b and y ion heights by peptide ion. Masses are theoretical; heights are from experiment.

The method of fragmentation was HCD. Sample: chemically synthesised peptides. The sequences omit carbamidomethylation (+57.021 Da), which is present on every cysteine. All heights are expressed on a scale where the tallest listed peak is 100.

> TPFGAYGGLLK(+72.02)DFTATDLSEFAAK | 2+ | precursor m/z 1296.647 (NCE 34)
147.113, Intensität 48 [y1]
199.108, Intensität 58 [b2]
218.150, Intensität 64 [y2]
289.187, Intensität 57 [y3]
403.198, Intensität 81 [b4]
436.255, Intensität 100 [y4]
474.235, Intensität 50 [b5]
565.298, Intensität 35 [y5]
652.330, Intensität 83 [y6]
864.425, Intensität 43 [b9]
880.441, Intensität 39 [y8]
1052.526, Intensität 35 [y10]
1300.642, Intensität 35 [y12]
1415.669, Intensität 44 [y13]

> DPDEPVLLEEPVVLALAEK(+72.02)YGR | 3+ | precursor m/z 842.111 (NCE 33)
175.119, Intensität 46 [y1]
213.087, Intensität 24 [b2]
232.140, Intensität 24 [y2]
328.114, Intensität 16 [b3]
395.204, Intensität 32 [y3]
457.157, Intensität 27 [b4]
595.320, Intensität 43 [y4]
653.278, Intensität 24 [b6]
724.362, Intensität 73 [y5]
766.362, Intensität 42 [b7]
795.400, Intensität 100 [y6]
879.446, Intensität 44 [b8]
908.484, Intensität 100 [y7]
979.521, Intensität 95 [y8]
1008.488, Intensität 29 [b9]
1092.605, Intensität 65 [y9]
1137.531, Intensität 87 [b10]
1191.673, Intensität 22 [y10]
1333.652, Intensität 26 [b12]
1387.794, Intensität 22 [y12]
1432.721, Intensität 17 [b13]

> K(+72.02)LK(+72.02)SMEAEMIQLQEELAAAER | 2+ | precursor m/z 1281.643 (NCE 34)
175.119, Intensität 33 [y1]
304.162, Intensität 12 [y2]
314.207, Intensität 44 [b2]
375.199, Intensität 29 [y3]
446.236, Intensität 34 [y4]
514.324, Intensität 100 [b3]
517.273, Intensität 36 [y5]
601.356, Intensität 15 [b4]
630.357, Intensität 30 [y6]
732.396, Intensität 3 [b5]
759.400, Intensität 32 [y7]
861.439, Intensität 7 [b6]
888.442, Intensität 33 [y8]
932.476, Intensität 7 [b7]
1016.501, Intensität 50 [y9]
1061.518, Intensität 11 [b8]
1094.547, Intensität 1 [b18²⁺]
1129.585, Intensität 66 [y10]
1192.559, Intensität 6 [b9]
1257.643, Intensität 91 [y11]
1305.643, Intensität 3 [b10]
1370.727, Intensität 58 [y12]
1433.701, Intensität 2 [b11]
1501.768, Intensität 54 [y13]
1546.786, Intensität 1 [b12]
1630.811, Intensität 42 [y14]
1701.848, Intensität 38 [y15]
1830.890, Intensität 26 [y16]
1961.931, Intensität 11 [y17]

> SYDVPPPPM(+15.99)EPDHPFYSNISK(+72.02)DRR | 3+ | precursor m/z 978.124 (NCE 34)
166.114, Intensität 3 [y2²⁺]
175.119, Intensität 24 [y1]
251.103, Intensität 32 [b2]
331.220, Intensität 27 [y2]
366.130, Intensität 100 [b3]
727.873, Intensität 8 [y11²⁺]
796.402, Intensität 44 [y12²⁺]
902.442, Intensität 9 [y14²⁺]
966.964, Intensität 2 [y15²⁺]
1089.008, Intensität 11 [y17²⁺]
1137.534, Intensität 16 [y18²⁺]
1186.060, Intensität 12 [y19²⁺]
1234.587, Intensität 28 [y20²⁺]
1591.798, Intensität 22 [y12]

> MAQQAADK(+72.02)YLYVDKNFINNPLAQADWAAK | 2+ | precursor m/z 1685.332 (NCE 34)
147.113, Intensität 12 [y1]
289.187, Intensität 20 [y3]
475.266, Intensität 38 [y4]
590.293, Intensität 23 [y5]
661.330, Intensität 28 [y6]
789.389, Intensität 25 [y7]
860.426, Intensität 20 [y8]
1070.563, Intensität 100 [y10]
1298.649, Intensität 33 [y12]

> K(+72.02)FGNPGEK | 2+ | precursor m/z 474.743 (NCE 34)
147.113, Intensität 14 [y1]
276.155, Intensität 7 [y2]
301.151, Intensität 10 [y6²⁺]
333.177, Intensität 12 [y3]
348.192, Intensität 7 [b2]
374.685, Intensität 1 [y7²⁺]
405.213, Intensität 5 [b3]
430.230, Intensität 100 [y4]
519.256, Intensität 10 [b4]
544.273, Intensität 7 [y5]
601.294, Intensität 97 [y6]
673.330, Intensität 2 [b6]
748.362, Intensität 73 [y7]
802.373, Intensität 1 [b7]

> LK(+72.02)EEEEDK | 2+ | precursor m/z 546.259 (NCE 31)
147.113, Intensität 19 [y1]
262.140, Intensität 31 [y2]
286.650, Intensität 1 [b4²⁺]
314.207, Intensität 45 [b2]
351.171, Intensität 1 [b5²⁺]
391.182, Intensität 10 [y3]
443.250, Intensität 9 [b3]
489.717, Intensität 31 [y7²⁺]
520.225, Intensität 14 [y4]
572.293, Intensität 3 [b4]
649.268, Intensität 24 [y5]
701.335, Intensität 2 [b5]
778.310, Intensität 100 [y6]
830.378, Intensität 1 [b6]
945.405, Intensität 1 [b7]
978.426, Intensität 44 [y7]